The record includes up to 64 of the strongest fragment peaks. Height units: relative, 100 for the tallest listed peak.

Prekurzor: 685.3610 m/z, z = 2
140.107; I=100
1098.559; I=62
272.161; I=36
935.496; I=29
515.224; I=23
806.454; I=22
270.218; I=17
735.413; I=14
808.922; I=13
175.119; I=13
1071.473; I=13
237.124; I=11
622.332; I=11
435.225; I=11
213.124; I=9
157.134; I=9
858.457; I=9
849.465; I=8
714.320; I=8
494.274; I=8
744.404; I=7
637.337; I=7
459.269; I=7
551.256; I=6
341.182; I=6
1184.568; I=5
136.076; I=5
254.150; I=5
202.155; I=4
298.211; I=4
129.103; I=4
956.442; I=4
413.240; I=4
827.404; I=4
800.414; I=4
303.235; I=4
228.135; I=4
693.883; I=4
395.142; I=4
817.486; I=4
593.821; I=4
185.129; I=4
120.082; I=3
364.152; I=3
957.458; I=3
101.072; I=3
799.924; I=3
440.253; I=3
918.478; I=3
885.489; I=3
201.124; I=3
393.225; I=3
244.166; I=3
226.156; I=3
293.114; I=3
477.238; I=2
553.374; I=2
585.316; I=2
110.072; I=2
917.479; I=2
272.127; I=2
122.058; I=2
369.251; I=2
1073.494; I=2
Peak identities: y1 +R (175.119) | y3 +FA (393.225) | y4 +T (494.274) | y5 +Q (622.332) | y6 +L (735.413) | y7 +A (806.454) | y8 +E (935.496) | y9 +Y (1098.559) | b2 +SK(prop) (272.161) | b3 +Y (435.225) | y8-18 (917.479) | y8-17 (918.478) | b2-18 (254.150) | a2 (244.166) | int. YEA (364.152) | int. K(prop)YE (477.238) | immonium Q (101.072) | immonium F (120.082) | immonium Y (136.076)
Best match: SK(prop)YEALQTFAR, probability 90%
PTMs: propionylation on K2 | Bond coverage: 8 of 10 | Observed mass: 1368.707 Da | Stretches of unproven order: S1-K2, F9-A10

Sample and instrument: Species sampled: Homo sapiens. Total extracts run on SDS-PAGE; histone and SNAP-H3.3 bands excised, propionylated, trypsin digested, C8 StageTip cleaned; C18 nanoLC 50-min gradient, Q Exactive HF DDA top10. Conditions of this sample: strain: U2OS; material: cells (histone gel bands from total extract). The peptides come from proteins digested with trypsin. Precursors were fragmented using HCD; instrument: Q Exactive HF.